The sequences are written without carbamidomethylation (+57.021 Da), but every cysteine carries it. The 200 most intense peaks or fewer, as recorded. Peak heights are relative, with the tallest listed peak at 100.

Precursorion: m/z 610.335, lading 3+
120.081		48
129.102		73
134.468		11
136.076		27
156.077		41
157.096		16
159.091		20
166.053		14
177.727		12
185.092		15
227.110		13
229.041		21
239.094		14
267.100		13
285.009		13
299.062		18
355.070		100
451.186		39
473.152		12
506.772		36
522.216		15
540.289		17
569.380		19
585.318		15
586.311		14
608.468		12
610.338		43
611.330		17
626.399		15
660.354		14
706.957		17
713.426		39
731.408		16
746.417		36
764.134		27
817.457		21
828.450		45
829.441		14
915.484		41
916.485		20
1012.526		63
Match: KAFTIQGAPSDSGPLRIA - 90%
Matched intensity: 36%
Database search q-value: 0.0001
From protein: Amphiphysin (AMPH, P49418)
Organism: Homo sapiens
Observed mass: 1827.983 Da
Order not fixed by the main ion series: K1-G7, P14-A18
Matched peaks: 120.081 immonium F; 506.772 y(10)++; 569.380 y(5)+; 626.399 y(6)+; 713.426 y(7)+; 746.417 b(7)+; 817.457 b(8)+; 828.450 y(8)+; 915.484 y(9)+; 916.485 y(9)+ iso1; 1012.526 y(10)+

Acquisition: Source species: Homo sapiens. 1% sarkosyl extraction of frontal cortex, 100,000g pellet, trypsin or Lys-N digestion, stable isotope labelled standards, label-free LC-MS/MS on Orbitrap. The sample: material: frontal cortex; clinical group: Alzheimer's disease. The proteins were cleaved with Lys-N. The mass spectrometer used was Orbitrap Eclipse, with HCD as the fragmentation method.